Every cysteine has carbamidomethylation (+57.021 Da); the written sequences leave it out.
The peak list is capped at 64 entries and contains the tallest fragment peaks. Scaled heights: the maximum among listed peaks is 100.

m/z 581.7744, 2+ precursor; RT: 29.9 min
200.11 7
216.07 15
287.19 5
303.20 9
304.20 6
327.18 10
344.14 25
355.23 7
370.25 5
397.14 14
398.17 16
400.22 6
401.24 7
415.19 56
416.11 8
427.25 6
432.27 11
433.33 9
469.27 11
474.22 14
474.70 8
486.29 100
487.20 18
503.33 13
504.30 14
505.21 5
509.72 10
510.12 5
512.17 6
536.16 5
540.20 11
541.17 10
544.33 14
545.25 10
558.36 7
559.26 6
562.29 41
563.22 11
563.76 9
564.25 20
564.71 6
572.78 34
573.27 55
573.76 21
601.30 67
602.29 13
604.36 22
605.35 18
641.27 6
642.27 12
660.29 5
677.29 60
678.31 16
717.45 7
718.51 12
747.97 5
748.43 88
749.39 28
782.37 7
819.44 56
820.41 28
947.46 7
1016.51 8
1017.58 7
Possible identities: {"SGAQAFDPNQK": "very strong"}
Chemical formula: C49H75N15O18 | Explained intensity: 69% | Backbone bonds with an ion: 7 of 10 | Protein match: SPX domain-containing protein (AB1Y20_005746, A0AB34J0G9) | Protein positions: 198-208 | Species: Prymnesium parvum | Precursor neutral mass: 1161.534 Da | Stretches of unproven order: S1-G2, P8-Q10
Assignments: b3 (216.07); b4-NH3 (327.18); b4 (344.14); b5-H2O (397.14); b5-NH3 (398.17); y7-H2O^2+ (401.24); b5 (415.19); b5 iso1 (416.11); y4-NH3 (469.27); y8^2+ (474.22); y4 (486.29); y4 iso1 (487.20); y9^2+ (509.72); b6-H2O (544.33); b6 (562.29); b6 iso1 (563.22); precursor-H2O^2+ (573.27); y5 (601.30); y5 iso1 (602.29); b7-NH3 (660.29); b7 (677.29); b7 iso1 (678.31); y6 (748.43); y6 iso1 (749.39); y7 (819.44); y7 iso1 (820.41); y8 (947.46); b10 (1016.51)

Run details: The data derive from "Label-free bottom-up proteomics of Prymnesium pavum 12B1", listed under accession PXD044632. This sample is of Prymnesium parvum origin. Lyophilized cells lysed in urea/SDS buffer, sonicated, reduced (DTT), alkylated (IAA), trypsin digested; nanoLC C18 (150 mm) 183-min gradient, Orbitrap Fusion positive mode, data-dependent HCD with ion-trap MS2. Sample details: strain: 12B1; material: lyophilized cell pellet; extract: tryptic peptides (urea/SDS lysate). The digestion used trypsin. MS instrument: Orbitrap Fusion | fragmentation: CID. Fragment m/z values are accurate only to about 0.5.